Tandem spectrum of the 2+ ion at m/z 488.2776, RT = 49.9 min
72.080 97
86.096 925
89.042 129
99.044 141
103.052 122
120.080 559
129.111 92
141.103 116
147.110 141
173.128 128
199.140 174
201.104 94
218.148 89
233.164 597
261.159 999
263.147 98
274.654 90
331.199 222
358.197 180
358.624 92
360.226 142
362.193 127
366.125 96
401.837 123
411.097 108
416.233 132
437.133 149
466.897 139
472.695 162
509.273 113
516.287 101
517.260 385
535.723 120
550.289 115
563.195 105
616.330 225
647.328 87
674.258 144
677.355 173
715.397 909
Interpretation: FLVVADPSK (very strong, 99%)
PTMs: none; Calculated mass: 974.5437 Da; Precursor mass error: -3.1 ppm; Intensity explained: 62%; Backbone bonds with an ion: 5 of 8; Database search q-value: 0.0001; Species: Haloferax mediterranei; Precursor neutral mass: 974.541 Da
Peaks accounted for:
72.080 Imm-V
86.096 Imm-L/I
120.080 Imm-F
147.110 y1
233.164 a2
261.159 b2
331.199 y3
358.197 y7^2
360.226 b3
517.260 y5
616.330 y6
715.397 y7

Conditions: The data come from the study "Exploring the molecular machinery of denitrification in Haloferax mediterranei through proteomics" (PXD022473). The sample was sourced from Haloferax mediterranei ATCC 33500. Experimental condition: strain: R-4 (ATCC 33500); material: membrane fraction (detergent micelles); genotype: wild type; treatment: anaerobic with 50 mM nitrate (denitrifying); time: 6 days anaerobic incubation; medium: 20% salt water with 0.5% yeast extract; extract: Triton X-100 solubilised membrane proteins; method: reversed-phase peptide LC, positive ESI QTOF, Auto MS/MS. Proteolysis was carried out with trypsin. Frag. method: CID.